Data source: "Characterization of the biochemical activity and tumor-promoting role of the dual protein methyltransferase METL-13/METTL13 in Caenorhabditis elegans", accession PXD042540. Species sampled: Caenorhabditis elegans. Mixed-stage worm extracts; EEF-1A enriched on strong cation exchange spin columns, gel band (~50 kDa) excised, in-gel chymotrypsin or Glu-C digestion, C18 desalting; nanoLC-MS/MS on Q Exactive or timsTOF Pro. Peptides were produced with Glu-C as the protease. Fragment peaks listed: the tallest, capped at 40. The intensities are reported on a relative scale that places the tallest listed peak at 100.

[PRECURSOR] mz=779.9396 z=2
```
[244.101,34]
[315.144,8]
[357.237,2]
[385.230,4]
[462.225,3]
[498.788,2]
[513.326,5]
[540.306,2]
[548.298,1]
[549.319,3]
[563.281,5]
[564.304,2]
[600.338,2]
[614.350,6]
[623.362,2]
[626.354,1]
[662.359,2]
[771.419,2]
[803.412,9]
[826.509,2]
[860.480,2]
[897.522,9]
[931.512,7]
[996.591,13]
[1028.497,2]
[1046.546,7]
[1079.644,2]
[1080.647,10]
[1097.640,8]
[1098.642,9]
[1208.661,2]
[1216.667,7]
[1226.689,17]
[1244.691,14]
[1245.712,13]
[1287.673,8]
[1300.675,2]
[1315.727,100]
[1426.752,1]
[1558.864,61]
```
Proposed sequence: TGIIKPGMVVTFAPQ
ID confidence: 0.90
Modified residues: none
Backbone bonds with an ion: 6 of 14
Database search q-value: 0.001
Taxon: Caenorhabditis elegans
Observed mass: 1557.865 Da
Assigned peaks:
549.319 b11++
563.281 y5+
614.350 b12-NH3++
662.359 y6+
771.419 precursor-NH3++
897.522 b9+
996.591 b10+
1046.546 y10+
1079.644 b11-H2O+
1097.640 b11+
1098.642 b11+ isotope
1226.689 b12-H2O+
1244.691 b12+
1315.727 b13+
1558.864 precursor+